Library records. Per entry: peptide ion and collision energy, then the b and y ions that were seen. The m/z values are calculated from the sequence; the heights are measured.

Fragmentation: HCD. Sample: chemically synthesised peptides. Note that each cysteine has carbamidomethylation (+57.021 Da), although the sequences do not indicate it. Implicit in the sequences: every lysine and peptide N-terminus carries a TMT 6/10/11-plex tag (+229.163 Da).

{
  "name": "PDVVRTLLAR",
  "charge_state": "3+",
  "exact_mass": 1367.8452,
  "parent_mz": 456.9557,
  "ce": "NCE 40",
  "mz": [175.119,246.156,359.240,365.240,398.748,414.774,442.250,449.271,464.309,472.324,505.813,521.822,541.318,562.355,573.372,640.387,729.473,1010.620],
  "relInt": [669,110,180,70,100,40,999,120,430,180,160,50,430,130,340,110,10,40],
  "assignment": ["y1","y2","y3","y6²⁺","b5²⁺","y7²⁺","b2","b6²⁺","y8²⁺","y4","b7²⁺","y9²⁺","b3","b8²⁺","y5","b4","y6","b7"]
}

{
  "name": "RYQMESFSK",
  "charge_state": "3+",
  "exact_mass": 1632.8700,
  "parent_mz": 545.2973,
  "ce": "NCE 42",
  "mz": [193.639,275.171,339.200,376.276,386.271,404.720,463.308,469.242,512.758,549.335,586.292,610.376,629.808,677.393,697.408,808.434,826.451,937.476,1258.609],
  "relInt": [110,40,130,889,130,30,999,250,80,200,50,220,40,60,210,50,100,80,30],
  "assignment": ["b1²⁺","b2²⁺","b3²⁺","y1","b1","b4²⁺","y2","b5²⁺","b6²⁺","b2","b7²⁺","y3","b8²⁺","b3","y4","b4","y5","b5","b8"]
}

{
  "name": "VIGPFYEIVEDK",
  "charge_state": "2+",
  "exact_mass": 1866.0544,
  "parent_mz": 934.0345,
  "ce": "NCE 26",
  "mz": [329.239,376.276,442.323,491.303,499.344,620.345,684.866,719.414,743.465,769.919,832.498,906.529,961.540,1035.571,1124.604,1148.655,1247.724,1271.672,1368.725,1376.766,1425.746,1491.793,1538.830],
  "relInt": [729,999,739,220,380,200,40,190,90,130,190,110,130,150,100,120,110,40,290,130,589,480,450],
  "assignment": ["b1","y1","b2","y2","b3","y3","y9²⁺","y4","b5","y11²⁺","y5","b6","y6","b7","y7","b8","b9","y8","y9","b10","y10","b11","y11"]
}

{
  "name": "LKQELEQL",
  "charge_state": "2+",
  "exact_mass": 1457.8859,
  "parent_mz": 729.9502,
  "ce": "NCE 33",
  "mz": [132.102,260.160,343.254,389.203,479.310,535.852,600.374,664.403,700.512,828.571,957.613,1070.697,1116.646,1199.740],
  "relInt": [10,80,100,20,470,370,979,999,50,20,60,60,50,110],
  "assignment": ["y1","y2","b1","y3","b4²⁺","b5²⁺","b6²⁺","b7²⁺","b2","b3","b4","b5","y7","b6"]
}

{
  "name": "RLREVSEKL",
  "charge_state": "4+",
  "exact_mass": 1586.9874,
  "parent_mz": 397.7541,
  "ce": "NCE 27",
  "mz": [132.102,193.639,219.157,245.184,262.171,295.194,324.205,328.232,353.221,367.219,392.753,442.287,485.803,486.305,489.360,550.325,601.869,618.402,705.434,804.503],
  "relInt": [300,40,10,20,190,50,130,30,10,729,30,10,40,999,320,110,20,40,20,20],
  "assignment": ["y1","b1²⁺","b3³⁺","y2²⁺","b4³⁺","b5³⁺","b6³⁺","b3²⁺","y4²⁺","b7³⁺","b4²⁺","b5²⁺","b6²⁺","b8³⁺","y2","b7²⁺","y8²⁺","y3","y4","y5"]
}

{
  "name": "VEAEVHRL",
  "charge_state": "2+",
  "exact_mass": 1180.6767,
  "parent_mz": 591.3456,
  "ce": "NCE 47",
  "mz": [288.203,329.239,425.262,458.281,524.330,529.318,658.361,724.410,757.429,853.453],
  "relInt": [110,160,60,380,130,310,999,120,200,80],
  "assignment": ["y2","b1","y3","b2","y4","b3","b4","y6","b5","y7"]
}

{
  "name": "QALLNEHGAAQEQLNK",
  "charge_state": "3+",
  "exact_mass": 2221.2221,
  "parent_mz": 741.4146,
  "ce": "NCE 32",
  "mz": [358.229,376.276,429.266,490.319,494.785,518.293,542.350,546.804,582.322,603.403,617.841,655.434,662.862,681.870,727.383,731.461,746.391,769.477,784.405,810.421,840.947,860.504,866.963,898.520,923.984,933.008,988.562,1035.578,1059.600,1092.600,1130.637,1163.637,1187.658,1234.674,1324.717],
  "relInt": [120,240,120,500,10,509,230,999,819,370,539,210,160,350,10,310,270,210,20,190,20,280,50,440,30,30,190,70,190,20,80,20,190,20,20],
  "assignment": ["b1","y1","b2","y2","y6²⁺","b7²⁺","b3","b8²⁺","b9²⁺","y3","b10²⁺","b4","y10²⁺","b11²⁺","y11²⁺","y4","b12²⁺","b5","y12²⁺","b13²⁺","y13²⁺","y5","b14²⁺","b6","b15²⁺","y15²⁺","y6","b7","y7","b8","y8","b9","y9","b10","y10"]
}

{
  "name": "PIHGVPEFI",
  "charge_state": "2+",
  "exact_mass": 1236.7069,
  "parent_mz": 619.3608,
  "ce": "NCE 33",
  "mz": [132.102,279.170,317.697,367.232,408.213,415.758,440.307,480.279,505.266,553.813,577.366,604.334,634.387,733.456,959.551],
  "relInt": [30,260,250,360,20,40,90,410,450,100,120,10,380,999,80],
  "assignment": ["y1","y2","b4²⁺","b5²⁺","y3","b6²⁺","b2","b7²⁺","y4","b8²⁺","b3","y5","b4","b5","b7"]
}

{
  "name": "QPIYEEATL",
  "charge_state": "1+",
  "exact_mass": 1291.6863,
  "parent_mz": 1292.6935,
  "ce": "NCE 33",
  "mz": [358.229,455.282,568.366,731.429,860.472,935.472,989.514,1060.551,1161.599],
  "relInt": [999,140,390,220,270,70,290,170,90],
  "assignment": ["b1","b2","b3","b4","b5","y8","b6","b7","b8"]
}

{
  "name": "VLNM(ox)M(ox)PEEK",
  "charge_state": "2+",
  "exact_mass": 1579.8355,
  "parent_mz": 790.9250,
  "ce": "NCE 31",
  "mz": [329.239,376.276,442.323,505.318,556.366,626.809,703.401,731.414,850.436,878.449,1025.484,1076.532,1139.527,1205.574,1252.611],
  "relInt": [879,460,529,310,340,40,220,999,250,170,60,110,130,120,170],
  "assignment": ["b1","y1","b2","y2","b3","y8²⁺","b4","y4","b5","y5","y6","b7","y7","b8","y8"]
}

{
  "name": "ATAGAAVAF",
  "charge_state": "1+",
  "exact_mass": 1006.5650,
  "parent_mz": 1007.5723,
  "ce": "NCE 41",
  "mz": [166.086,237.123,301.207,402.255,473.292,530.314,601.351,672.388,771.456],
  "relInt": [30,20,519,480,370,999,999,460,60],
  "assignment": ["y1","y2","b1","b2","b3","b4","b5","b6","b7"]
}

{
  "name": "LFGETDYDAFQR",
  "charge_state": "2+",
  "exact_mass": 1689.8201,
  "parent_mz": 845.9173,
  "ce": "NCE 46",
  "mz": [175.119,303.178,343.254,450.246,490.323,521.283,547.344,636.310,676.387,777.434,799.373,892.461,914.400,1015.448,1055.525,1170.552,1201.512,1348.580],
  "relInt": [899,140,829,100,290,999,260,50,330,70,190,450,20,20,20,120,10,10],
  "assignment": ["y1","y2","b1","y3","b2","y4","b3","y5","b4","b5","y6","b6","y7","y8","b7","b8","y10","y11"]
}

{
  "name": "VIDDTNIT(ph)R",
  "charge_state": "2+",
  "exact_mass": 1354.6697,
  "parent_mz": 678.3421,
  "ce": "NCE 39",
  "mz": [175.119,329.239,442.323,557.350,672.377,773.424,887.467,1000.551],
  "relInt": [500,779,280,609,999,260,490,70],
  "assignment": ["y1","b1","b2","b3","b4","b5","b6","b7"]
}